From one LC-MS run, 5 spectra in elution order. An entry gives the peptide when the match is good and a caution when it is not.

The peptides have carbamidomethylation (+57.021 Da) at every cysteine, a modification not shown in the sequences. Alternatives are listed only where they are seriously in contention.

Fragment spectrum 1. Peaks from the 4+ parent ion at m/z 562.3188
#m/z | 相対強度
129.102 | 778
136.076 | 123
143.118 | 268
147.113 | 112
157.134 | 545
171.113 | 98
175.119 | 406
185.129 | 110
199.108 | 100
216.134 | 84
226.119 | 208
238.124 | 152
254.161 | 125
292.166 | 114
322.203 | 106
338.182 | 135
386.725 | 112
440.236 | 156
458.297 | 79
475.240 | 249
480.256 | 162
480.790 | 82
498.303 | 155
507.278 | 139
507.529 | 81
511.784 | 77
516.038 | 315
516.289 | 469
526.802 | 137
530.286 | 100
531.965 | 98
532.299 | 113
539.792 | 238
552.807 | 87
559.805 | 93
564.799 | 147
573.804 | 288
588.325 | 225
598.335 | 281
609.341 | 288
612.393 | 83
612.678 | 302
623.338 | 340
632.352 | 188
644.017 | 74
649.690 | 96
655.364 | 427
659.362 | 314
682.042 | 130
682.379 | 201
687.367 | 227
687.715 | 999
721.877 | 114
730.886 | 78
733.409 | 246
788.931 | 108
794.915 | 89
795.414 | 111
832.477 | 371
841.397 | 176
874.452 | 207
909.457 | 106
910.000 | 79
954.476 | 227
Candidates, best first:
#1 ALPQNKPRPLTQEEIAQRR at M+1 (80%)
#2 ALPQN(deam)KPRPLTQEEIAQRR (5%)
#3 another sequence or form (15%)
Source protein: Elongation factor-like GTPase 1 (EFL1, Q7Z2Z2); Measured neutral mass: 2245.246 Da (M+1 peak)
Ion assignments, assuming the first:
y1	175.119
y5^2	322.203
y6^2	386.725
y13^3	531.965
y15^3	612.678
y16^3	655.364
y17^3	687.715
y17^4	516.038
b2	185.129
y13-NH3^2	788.931
y15-NH3^2	910.000
a2	157.134
y17^4 13C	516.289
y13^3 13C	532.299

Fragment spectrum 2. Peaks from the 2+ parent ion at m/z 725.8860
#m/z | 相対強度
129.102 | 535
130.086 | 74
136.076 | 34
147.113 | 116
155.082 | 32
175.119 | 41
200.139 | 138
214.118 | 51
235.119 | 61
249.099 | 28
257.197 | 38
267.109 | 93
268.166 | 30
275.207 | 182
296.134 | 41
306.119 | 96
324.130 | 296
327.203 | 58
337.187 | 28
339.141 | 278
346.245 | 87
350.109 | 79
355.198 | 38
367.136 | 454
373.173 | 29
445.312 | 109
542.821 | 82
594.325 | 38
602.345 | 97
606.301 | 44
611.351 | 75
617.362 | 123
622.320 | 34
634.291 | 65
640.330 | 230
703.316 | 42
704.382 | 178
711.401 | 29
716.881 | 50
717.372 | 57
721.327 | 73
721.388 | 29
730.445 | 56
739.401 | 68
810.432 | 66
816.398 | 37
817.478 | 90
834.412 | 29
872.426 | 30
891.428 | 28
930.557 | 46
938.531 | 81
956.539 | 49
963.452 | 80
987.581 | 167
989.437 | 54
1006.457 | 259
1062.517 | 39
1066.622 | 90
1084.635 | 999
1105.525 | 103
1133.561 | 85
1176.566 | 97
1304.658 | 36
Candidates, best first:
#1 (carb)-GEHPGLSIGDVAKK (99%)
Measured neutral mass: 1449.757 Da
Ion assignments:
y1	147.113
y2	275.207
y3	346.245
y4	445.312
y6	617.362
y7	730.445
y8	817.478
y9	930.557
y10	987.581
y11	1084.635
y11^2	542.821
y12^2	611.351
b3	367.136
b6	634.291
b7	721.327
b8	834.412
b9	891.428
b10	1006.457
b11	1105.525
b12	1176.566
b13	1304.658
y1-H2O	129.102
y1-NH3	130.086
y2-H2O	257.197
y11-H2O	1066.622
y12-H2O^2	602.345
b7-H2O	703.316
b8-H2O	816.398
a3	339.141
a6	606.301
precursor-H2O^2	716.881
precursor-NH3^2	717.372
int. PG	155.082
int. AK	200.139
int. HP	235.119
int. EH-H2O	249.099
int. EH	267.109
int. PGL	268.166
int. PGLS	355.198
int. SIGD	373.173

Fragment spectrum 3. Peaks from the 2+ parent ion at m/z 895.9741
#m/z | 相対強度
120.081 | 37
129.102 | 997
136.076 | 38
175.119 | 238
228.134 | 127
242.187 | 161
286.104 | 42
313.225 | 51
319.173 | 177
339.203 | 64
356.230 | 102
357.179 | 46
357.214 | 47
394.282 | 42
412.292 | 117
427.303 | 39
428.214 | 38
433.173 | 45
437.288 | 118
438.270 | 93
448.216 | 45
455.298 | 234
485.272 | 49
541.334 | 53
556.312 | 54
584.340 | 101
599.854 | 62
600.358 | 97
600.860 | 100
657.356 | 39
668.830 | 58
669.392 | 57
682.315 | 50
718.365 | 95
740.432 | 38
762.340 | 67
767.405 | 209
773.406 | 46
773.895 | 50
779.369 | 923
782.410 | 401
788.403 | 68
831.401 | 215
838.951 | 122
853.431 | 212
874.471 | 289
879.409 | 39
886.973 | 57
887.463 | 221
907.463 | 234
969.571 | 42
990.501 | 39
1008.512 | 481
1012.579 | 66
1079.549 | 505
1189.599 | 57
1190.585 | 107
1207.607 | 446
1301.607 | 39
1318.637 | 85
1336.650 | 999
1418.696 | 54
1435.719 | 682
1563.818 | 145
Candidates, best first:
#1 (carb)-AIKVEQATKPSFESGR (99%)
Source protein: RNA-binding motif protein, X chromosome (RBMX, P38159); Measured neutral mass: 1789.934 Da
Ion assignments:
y1	175.119
y3	319.173
y4	448.216
y6	682.315
y7	779.369
y8	907.463
y9	1008.512
y10	1079.549
y11	1207.607
y12	1336.650
y12^2	668.830
y13	1435.719
y13^2	718.365
y14	1563.818
y14^2	782.410
y15^2	838.951
b2	228.134
b3	356.230
b4	455.298
b5	584.340
b9	1012.579
y7-NH3	762.340
y9-H2O	990.501
y11-H2O	1189.599
y11-NH3	1190.585
y12-H2O	1318.637
y13-NH3	1418.696
y14-H2O^2	773.406
y14-NH3^2	773.895
b3-NH3	339.203
b4-H2O	437.288
b4-NH3	438.270
a4	427.303
precursor-H2O^2	886.973
precursor-NH3^2	887.463
int. IK	242.187
int. VEQ	357.179
int. KVE	357.214
int. VEQA	428.214
int. KVEQ	485.272
immonium F	120.081

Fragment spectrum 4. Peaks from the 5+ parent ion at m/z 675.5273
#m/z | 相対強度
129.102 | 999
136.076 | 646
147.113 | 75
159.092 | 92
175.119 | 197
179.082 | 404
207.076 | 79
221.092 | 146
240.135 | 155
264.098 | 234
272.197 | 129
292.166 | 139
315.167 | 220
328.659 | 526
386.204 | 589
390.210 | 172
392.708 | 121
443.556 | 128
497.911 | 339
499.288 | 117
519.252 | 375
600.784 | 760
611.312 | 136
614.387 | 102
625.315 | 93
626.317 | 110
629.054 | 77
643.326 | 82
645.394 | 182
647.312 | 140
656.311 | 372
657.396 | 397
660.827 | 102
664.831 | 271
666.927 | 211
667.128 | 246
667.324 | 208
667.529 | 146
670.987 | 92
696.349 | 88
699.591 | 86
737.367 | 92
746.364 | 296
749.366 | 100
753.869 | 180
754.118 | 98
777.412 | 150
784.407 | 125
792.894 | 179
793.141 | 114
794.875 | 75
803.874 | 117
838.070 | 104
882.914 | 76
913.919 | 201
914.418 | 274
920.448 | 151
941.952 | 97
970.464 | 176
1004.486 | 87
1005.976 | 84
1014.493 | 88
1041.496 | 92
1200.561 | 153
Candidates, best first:
#1 (carb)-YGVEKDKWDKAALGYDYKGETEKHESQR (99%)
Source protein: Hematopoietic lineage cell-specific protein (HCLS1, P14317); Measured neutral mass: 3372.600 Da
Ion assignments:
y1	175.119
y3	390.210
y4	519.252
y5	656.311
y5^2	328.659
y6	784.407
y6^2	392.708
y8	1014.493
y10	1200.561
y10^2	600.784
y11^2	664.831
y11^3	443.556
y12^2	746.364
y12^3	497.911
y13^2	803.874
y15^2	913.919
y16^2	970.464
y16^3	647.312
y17^2	1005.976
y17^3	670.987
y18^2	1041.496
y19^3	737.367
y25^3	1004.486
b1	207.076
b2	264.098
b16^2	941.952
y13-H2O^2	794.875
a1	179.082
int. GY	221.092
int. YK	292.166
int. DKA	315.167
int. DKAA	386.204
immonium Y	136.076
immonium W	159.092
y15^2 13C	914.418

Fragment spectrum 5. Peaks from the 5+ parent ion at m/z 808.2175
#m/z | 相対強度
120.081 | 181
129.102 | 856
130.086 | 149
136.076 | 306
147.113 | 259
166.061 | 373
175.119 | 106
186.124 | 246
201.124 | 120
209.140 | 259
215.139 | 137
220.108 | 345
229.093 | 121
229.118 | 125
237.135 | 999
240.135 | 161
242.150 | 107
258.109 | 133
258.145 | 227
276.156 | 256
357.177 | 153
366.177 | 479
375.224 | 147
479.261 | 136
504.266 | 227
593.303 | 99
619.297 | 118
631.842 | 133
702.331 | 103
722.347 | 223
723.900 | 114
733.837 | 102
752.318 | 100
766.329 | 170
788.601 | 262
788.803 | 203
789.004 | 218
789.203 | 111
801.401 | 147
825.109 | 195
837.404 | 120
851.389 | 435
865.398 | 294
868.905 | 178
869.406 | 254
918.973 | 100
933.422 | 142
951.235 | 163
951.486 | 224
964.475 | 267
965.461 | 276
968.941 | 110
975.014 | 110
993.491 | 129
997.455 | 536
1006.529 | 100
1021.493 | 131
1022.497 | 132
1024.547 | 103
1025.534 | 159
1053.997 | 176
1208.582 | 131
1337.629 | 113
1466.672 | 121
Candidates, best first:
#1 VHELNEEIGKLLAKVEQLGAEGNVEESQKVM(ox)DEVEK (99%)
Source protein: Putative RNA-binding protein Luc7-like 2 (LUC7L2, Q9Y383); Measured neutral mass: 4036.051 Da
Ion assignments:
y1	147.113
y2	276.156
y3	375.224
y4	504.266
y5	619.297
y6	766.329
y7	865.398
y8	993.491
y10	1208.582
y11	1337.629
y12	1466.672
y12^2	733.837
y15^2	868.905
y16^2	933.422
y17^2	968.941
y18^2	997.455
y19^2	1053.997
b2	237.135
b3	366.177
b4	479.261
b4^2	240.135
b5	593.303
b6	722.347
b7	851.389
b8	964.475
b9	1021.493
b11^2	631.842
b13^2	723.900
y1-H2O	129.102
y1-NH3	130.086
y2-H2O	258.145
y6-CH4SO	702.331
y7-CH4SO	801.401
y18-CH4SO^2	965.461
a2	209.140
int. GK	186.124
int. VE-CO	201.124
int. VE	229.118
int. QL	242.150
int. EQ	258.109
int. ELN	357.177
y15^2 13C	869.406
b9 13C	1022.497

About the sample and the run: The sample was sourced from Homo sapiens. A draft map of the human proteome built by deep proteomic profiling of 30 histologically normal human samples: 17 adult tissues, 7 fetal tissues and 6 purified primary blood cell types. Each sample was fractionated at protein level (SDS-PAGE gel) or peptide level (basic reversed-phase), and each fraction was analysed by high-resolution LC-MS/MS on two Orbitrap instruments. Recorded for this sample: clinical group: histologically normal; time: adult; material: natural killer cells; extract: basic reversed-phase peptide fractionation; method: basic reversed-phase fractionation, LTQ Orbitrap Elite; fraction: 26. Cleavage enzyme: trypsin. Fragmentation was done with HCD.